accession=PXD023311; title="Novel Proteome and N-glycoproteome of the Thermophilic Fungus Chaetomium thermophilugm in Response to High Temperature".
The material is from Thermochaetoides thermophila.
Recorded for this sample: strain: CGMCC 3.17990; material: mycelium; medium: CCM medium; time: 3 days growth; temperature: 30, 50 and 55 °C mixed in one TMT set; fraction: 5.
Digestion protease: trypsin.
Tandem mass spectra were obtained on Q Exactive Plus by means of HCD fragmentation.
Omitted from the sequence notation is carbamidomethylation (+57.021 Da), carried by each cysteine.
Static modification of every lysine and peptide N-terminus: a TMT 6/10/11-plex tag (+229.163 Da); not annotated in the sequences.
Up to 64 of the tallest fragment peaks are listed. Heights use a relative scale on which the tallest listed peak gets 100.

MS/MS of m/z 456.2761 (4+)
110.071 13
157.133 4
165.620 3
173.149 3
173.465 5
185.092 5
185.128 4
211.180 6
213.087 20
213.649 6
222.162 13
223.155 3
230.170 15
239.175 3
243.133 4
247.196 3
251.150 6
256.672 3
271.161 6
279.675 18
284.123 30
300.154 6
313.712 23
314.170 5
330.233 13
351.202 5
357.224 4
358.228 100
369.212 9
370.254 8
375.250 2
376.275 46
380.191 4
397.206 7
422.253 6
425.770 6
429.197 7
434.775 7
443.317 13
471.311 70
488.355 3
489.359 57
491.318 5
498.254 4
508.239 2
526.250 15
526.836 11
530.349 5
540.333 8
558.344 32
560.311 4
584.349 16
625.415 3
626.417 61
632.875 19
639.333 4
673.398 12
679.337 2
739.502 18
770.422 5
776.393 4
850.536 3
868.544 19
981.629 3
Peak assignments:
376.28	y1 +K
489.36	y2 +L
626.42	y3 +H
313.71	y3++
739.50	y4 +I
370.25	y4++
868.54	y5 +E
434.78	y5++
981.63	y6 +I
491.32	y6++
526.84	y7++ +A
584.35	y8++ +D
632.88	y9++ +P
422.25	y9+++
358.23	b1 +Q
471.31	b2 +I
558.34	b3 +S
770.42	b5 +PD
850.54	y5-H2O
425.77	y5-H2O++
540.33	b3-H2O
330.23	a1
443.32	a2
530.35	a3
157.13	internal AI-CO
185.09	internal SP
185.13	internal AI
213.09	internal PD
223.16	internal IH-CO
243.13	internal IE
251.15	internal IH
284.12	internal PDA
300.15	internal DAI
314.17	internal AIE
380.19	internal EIH
397.21	internal PDAI
429.20	internal DAIE
526.25	internal PDAIE
639.33	internal PDAIEI
110.07	imm. H
230.17	intact tag
Putative peptide: QISPDAIEIHLK (0.99)
Modifications: only the fixed ones
Chemical formula: C77[13C]8H142N18[15N]2O23
Calculated monoisotopic mass: 1821.0766 Da
Precursor error: -0.7 ppm
Intensity explained: 85%
Backbone bonds with an ion: 11 of 11
Protein match: Probable aspartate--tRNA ligase, cytoplasmic (CTHT_0014660, G0S1S7)
Position in protein: 102-113
Organism: Chaetomium thermophilum
Measured neutral mass: 1821.075 Da
Stretches of unproven order: none